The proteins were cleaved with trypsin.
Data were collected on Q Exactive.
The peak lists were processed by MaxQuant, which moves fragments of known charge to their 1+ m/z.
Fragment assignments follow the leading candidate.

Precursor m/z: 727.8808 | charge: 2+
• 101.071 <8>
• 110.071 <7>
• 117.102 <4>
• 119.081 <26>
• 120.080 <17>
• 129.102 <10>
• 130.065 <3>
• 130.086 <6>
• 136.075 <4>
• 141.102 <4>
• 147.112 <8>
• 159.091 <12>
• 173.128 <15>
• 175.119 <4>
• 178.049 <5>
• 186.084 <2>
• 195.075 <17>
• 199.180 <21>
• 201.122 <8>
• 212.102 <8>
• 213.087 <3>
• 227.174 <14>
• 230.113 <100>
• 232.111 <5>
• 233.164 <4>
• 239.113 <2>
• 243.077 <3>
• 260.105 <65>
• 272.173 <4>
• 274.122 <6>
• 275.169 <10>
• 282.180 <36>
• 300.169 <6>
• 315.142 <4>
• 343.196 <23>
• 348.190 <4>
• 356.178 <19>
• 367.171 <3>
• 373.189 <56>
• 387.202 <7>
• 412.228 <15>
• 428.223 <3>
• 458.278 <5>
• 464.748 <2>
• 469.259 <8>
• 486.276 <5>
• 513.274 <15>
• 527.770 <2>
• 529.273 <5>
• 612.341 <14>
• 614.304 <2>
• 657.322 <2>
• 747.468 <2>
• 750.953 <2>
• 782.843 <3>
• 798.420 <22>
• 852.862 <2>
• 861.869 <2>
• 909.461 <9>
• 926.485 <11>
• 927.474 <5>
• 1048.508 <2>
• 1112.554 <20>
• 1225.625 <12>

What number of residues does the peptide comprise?
Its length is 12 residues.

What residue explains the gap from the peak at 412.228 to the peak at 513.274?
Gap: 101.046 | Match: threonine (T) | Residue mass: 101.048

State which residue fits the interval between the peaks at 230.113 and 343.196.
The residue mass of leucine or isoleucine (L/I) is 113.084, which matches the gap of 113.083.

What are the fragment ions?
147.112 = y1, 275.169 = y3, 412.228 = y4, 513.274 = y5, 612.341 = y6, 798.420 = y7, 926.485 = y8, 1112.554 = y9, 230.113 = b2, 343.196 = b3, 529.273 = b4, 129.102 = y1-18, 130.086 = y1-17, 201.122 = y2-17, 909.461 = y8-17, 212.102 = b2-18, 213.087 = b2-17, 239.113 = int(TH), 272.173 = int(LW-28), 300.169 = int(LW), 315.142 = int(WQ), 367.171 = int(THGA), 387.202 = int(WVT), 428.223 = int(QLW), 614.304 = int(LWQW), 101.071 = immonium Q, 110.071 = immonium H, 159.091 = immonium W

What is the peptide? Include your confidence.
TQLWQWVTHGAK (high, 99%)